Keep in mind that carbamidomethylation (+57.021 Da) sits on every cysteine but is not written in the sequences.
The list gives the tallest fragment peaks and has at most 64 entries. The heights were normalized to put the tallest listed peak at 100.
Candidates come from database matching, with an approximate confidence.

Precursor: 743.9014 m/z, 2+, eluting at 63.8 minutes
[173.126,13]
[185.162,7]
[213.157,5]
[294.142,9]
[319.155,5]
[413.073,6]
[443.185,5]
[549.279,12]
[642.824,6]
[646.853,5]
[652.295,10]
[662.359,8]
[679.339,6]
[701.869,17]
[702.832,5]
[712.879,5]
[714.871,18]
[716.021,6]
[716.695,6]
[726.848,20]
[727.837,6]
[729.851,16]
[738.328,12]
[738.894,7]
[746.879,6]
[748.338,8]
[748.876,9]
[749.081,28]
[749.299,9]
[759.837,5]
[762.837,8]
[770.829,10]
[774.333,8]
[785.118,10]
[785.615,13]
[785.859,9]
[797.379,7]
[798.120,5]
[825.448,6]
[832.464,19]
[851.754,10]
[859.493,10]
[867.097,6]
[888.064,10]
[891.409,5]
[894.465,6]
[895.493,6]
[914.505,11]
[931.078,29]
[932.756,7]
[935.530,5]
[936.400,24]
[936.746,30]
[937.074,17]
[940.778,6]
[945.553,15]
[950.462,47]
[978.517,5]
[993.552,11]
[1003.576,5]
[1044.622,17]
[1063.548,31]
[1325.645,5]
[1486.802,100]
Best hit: DNGGVVIGILPGYGR (90%)
Elemental formula: C66H107N19O20 | Theoretical neutral mass: 1485.7940 Da | Mass error: -3.9 ppm | Explained intensity: 23% | Bonds covered: 5 of 14 | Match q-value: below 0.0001 | Measured neutral mass: 1485.788 Da
Explained peaks:
- precursor, 1486.802
- y8, 832.464
- y10, 1044.622
- y9, 945.553
- y5, 549.279
- y6, 662.359
- b9, 825.448
- b5, 443.185

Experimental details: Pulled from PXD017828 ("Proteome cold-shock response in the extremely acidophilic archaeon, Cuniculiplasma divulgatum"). The sample was taken from Cuniculiplasma divulgatum. Conditions of this sample: strain: S5 (JCM 30642T); material: cells; medium: modified DSMZ medium 88. The peptides result from digestion with trypsin.